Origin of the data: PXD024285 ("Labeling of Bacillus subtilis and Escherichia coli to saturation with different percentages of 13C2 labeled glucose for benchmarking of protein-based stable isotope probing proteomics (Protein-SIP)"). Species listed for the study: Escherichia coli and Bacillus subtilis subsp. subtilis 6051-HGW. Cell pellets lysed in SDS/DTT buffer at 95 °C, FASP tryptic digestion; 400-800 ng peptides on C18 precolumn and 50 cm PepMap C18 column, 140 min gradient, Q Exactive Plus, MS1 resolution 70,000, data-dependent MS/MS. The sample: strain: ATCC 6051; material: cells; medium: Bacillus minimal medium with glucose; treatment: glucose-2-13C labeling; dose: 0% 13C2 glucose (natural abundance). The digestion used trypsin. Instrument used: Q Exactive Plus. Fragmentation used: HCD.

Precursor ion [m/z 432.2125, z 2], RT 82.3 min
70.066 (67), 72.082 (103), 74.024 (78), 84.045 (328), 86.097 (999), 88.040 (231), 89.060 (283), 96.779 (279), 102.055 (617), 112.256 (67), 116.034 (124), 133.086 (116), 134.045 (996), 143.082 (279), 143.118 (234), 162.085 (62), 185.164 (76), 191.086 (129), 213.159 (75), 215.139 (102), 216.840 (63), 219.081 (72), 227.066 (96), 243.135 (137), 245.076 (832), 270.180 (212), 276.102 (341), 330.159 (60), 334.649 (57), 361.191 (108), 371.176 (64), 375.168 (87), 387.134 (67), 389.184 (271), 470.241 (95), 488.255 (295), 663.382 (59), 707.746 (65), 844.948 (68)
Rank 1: SMGIVIED 99%
PTMs: none; Calculated mass: 862.4106 Da; Precursor mass error: -0.2 ppm; Protein: Large ribosomal subunit protein uL11 (rplK, Q06796); Protein positions: 134-141; Species: Bacillus subtilis; Residues whose order the peaks leave open: S1-M2, I6-E7
Peak identities: 134.045 [y1 +D], 219.081 [b2 +SM], 276.102 [b3 +G], 389.184 [b4 +I], 488.255 [b5 +V], 116.034 [y1-18], 245.076 [y2-18], 371.176 [b4-18], 470.241 [b5-18], 191.086 [a2], 361.191 [a4], 185.164 [internal IV-28], 213.159 [internal IV], 215.139 [internal IE-28], 243.135 [internal IE], 270.180 [internal GIV], 72.082 [immonium V], 84.045 [immonium E-18], 86.097 [immonium L/I], 88.040 [immonium D], 102.055 [immonium E]